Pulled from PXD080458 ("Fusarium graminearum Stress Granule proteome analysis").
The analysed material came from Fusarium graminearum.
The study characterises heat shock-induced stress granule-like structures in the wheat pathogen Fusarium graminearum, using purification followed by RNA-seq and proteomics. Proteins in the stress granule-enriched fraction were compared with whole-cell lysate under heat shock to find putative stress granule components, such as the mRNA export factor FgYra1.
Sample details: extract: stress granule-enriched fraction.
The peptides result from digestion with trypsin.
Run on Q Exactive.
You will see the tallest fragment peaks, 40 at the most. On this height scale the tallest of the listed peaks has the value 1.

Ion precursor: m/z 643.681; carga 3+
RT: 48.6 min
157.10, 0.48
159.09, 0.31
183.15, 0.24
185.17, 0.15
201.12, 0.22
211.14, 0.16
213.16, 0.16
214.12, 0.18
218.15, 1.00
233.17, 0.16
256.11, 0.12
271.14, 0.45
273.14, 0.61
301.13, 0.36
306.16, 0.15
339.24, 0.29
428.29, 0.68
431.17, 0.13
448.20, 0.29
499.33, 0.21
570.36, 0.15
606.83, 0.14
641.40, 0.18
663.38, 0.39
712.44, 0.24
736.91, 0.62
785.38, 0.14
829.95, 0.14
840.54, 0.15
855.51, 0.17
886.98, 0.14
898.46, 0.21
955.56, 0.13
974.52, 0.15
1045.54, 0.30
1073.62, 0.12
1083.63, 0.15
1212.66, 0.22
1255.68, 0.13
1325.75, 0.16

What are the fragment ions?
218.15: y2 +KA, 428.29: y4 +PI, 499.33: y5 +A, 570.36: y6 +A, 641.40: y7 +A, 712.44: y8 +A, 840.54: y9 +K, 955.56: y10 +D, 1083.63: y11 +Q, 1212.66: y12 +E, 606.83: y12^2, 1325.75: y13 +L, 663.38: y13^2, 736.91: y14^2 +F, 829.95: y15^2 +W, 886.98: y16^2 +N, 157.10: b2 +GV, 271.14: b3 +N, 201.12: y2-17, 183.15: int PI-28, 211.14: int PI, 214.12: int VN, 273.14: int NW-28, 301.13: int NW, 339.24: int PIK, 159.09: W immonium

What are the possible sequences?
* GVNWFLEQDKAAAAPIKA (confidence 0.99)